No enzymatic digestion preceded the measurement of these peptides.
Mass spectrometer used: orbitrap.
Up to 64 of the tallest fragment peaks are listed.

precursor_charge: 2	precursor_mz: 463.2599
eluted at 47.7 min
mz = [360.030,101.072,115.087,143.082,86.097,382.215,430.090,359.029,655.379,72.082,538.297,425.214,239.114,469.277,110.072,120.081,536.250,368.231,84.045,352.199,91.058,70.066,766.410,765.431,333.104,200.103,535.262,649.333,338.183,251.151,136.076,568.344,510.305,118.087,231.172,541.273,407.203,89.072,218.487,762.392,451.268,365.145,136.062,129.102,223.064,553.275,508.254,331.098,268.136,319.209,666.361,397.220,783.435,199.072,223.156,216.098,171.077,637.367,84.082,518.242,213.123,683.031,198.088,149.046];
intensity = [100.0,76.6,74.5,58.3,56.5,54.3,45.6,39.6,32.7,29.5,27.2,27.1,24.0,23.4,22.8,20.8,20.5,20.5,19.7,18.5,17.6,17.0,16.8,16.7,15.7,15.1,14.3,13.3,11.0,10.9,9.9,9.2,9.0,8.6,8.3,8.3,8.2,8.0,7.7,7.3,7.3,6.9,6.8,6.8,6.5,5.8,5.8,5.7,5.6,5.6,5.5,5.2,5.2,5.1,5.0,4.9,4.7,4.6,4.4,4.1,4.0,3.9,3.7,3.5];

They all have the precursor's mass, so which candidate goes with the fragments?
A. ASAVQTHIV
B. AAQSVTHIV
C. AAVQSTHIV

Answer: B
Count the b and y ions that match: 4 for A, 8 for B and 6 for C.

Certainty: 0.99
Fragment matches:
72.082 → imm V
84.045 → imm Q-NH3
86.097 → imm L/I
101.072 → imm Q
110.072 → imm H
115.087 → a2
118.087 → y1
143.082 → b2
231.172 → y2
338.183 → internal VTH
352.199 → internal THI
368.231 → y3
425.214 → internal SVTH
451.268 → y4-H2O
469.277 → y4
568.344 → y5
637.367 → y6-H2O
655.379 → y6
765.431 → y7-H2O
766.410 → y7-NH3
783.435 → y7